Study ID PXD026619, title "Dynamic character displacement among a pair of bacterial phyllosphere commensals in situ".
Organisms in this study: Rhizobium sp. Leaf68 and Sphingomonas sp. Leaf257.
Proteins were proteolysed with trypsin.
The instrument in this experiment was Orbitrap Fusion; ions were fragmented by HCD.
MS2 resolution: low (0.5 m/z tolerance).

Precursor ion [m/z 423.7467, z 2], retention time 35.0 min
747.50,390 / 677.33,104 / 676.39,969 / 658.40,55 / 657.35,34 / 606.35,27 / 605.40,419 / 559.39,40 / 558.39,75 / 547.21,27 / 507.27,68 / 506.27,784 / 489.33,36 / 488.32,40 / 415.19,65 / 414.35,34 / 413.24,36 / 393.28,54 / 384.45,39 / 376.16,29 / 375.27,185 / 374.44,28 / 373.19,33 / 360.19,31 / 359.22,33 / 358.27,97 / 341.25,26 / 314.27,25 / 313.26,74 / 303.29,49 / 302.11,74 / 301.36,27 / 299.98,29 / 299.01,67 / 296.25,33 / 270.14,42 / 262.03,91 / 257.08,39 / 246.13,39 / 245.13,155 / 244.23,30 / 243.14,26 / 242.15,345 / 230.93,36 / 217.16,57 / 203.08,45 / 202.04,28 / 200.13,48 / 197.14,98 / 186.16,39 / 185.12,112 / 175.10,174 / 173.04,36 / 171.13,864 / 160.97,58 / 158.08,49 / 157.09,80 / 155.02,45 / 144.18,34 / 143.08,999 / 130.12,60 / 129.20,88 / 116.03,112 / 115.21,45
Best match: VAAVMISR
Conf.: 99%
Runners-up: -
PTMs: none
Formula: C36H67N11O10S
Calculated monoisotopic mass: 845.4793 Da
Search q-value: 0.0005
Order not fixed by the main ion series: none
Marked peaks: 175.10 (y1), 262.03 (y2), 375.27 (y3), 506.27 (y4), 605.40 (y5), 676.39 (y6), 747.50 (y7), 171.13 (b2), 242.15 (b3), 341.25 (b4), 157.09 (y1-H2O), 245.13 (y2-NH3), 358.27 (y3-NH3), 488.32 (y4-H2O), 658.40 (y6-H2O), 143.08 (a2), 313.26 (a4), 359.22 (y3-NH3+i), 376.16 (y3+i), 507.27 (y4+i), 606.35 (y5+i), 677.33 (y6+i)